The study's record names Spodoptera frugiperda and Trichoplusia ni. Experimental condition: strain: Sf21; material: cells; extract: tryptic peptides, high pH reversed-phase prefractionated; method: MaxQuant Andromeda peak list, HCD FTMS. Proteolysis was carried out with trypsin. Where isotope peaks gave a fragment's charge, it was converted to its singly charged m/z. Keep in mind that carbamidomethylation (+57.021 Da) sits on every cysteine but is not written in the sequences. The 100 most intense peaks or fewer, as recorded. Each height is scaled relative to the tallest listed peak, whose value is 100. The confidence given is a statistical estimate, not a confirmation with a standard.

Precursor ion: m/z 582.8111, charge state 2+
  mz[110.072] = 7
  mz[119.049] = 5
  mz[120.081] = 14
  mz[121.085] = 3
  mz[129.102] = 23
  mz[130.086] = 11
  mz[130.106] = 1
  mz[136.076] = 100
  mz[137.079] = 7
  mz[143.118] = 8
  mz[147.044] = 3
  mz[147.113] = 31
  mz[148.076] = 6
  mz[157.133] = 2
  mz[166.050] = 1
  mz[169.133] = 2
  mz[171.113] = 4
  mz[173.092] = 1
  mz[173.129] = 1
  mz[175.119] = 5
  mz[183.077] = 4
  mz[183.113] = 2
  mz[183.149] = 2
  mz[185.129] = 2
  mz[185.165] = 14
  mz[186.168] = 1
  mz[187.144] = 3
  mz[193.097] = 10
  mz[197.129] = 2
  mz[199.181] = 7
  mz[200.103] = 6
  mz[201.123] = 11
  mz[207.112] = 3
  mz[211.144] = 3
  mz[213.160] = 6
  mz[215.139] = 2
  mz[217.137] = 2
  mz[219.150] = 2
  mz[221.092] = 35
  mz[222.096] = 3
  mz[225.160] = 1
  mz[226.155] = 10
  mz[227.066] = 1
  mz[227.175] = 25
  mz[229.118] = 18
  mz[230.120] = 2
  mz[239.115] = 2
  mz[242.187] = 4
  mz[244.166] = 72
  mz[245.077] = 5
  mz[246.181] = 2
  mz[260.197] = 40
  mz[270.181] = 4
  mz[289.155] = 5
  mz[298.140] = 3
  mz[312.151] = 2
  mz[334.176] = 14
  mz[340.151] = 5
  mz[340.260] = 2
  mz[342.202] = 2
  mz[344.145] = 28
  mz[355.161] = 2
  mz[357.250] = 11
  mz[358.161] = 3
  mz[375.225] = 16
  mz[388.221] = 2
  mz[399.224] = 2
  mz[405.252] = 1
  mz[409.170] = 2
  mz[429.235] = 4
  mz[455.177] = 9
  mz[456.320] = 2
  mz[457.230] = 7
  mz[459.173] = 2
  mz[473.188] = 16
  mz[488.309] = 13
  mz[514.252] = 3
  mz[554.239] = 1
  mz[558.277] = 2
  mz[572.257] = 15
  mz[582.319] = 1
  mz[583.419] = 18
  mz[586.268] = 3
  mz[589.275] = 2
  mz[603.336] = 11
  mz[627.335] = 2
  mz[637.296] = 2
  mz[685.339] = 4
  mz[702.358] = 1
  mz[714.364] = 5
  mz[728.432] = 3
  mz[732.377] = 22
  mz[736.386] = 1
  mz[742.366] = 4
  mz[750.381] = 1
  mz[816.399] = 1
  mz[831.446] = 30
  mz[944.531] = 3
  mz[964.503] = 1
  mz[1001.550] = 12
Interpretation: YGIVEDIDIK, 0.99
Monoisotopic mass: 1163.6074 Da | Precursor mass error: +0.2 ppm | Share of listed intensity explained: 63% | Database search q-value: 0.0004 | Precursor neutral mass: 1163.608 Da | Stretches of unproven order: none
Identified fragments:
147.113: y1
260.197: y2
375.225: y3
488.309: y4
603.336: y5
732.377: y6
831.446: y7
944.531: y8
1001.550: y9
221.092: b2
334.176: b3
129.102: y1-H2O
130.086: y1-NH3
242.187: y2-H2O
714.364: y6-H2O
193.097: a2
143.118: internal-GI-CO
171.113: internal-GI
185.165: internal-IV-CO
201.123: internal-VE-CO
213.160: internal-IV
227.066: internal-ED-H2O
229.118: internal-VE
245.077: internal-ED
270.181: internal-GIV
340.151: internal-EDI-H2O
342.202: internal-IVE
344.145: internal-VED
358.161: internal-EDI
399.224: internal-GIVE
457.230: internal-IVED
473.188: internal-EDID
136.076: immonium Y
130.106: y1-H2O+i
137.079: immonium Y+i
186.168: internal-IV-CO+i
222.096: b2+i
230.120: internal-VE+i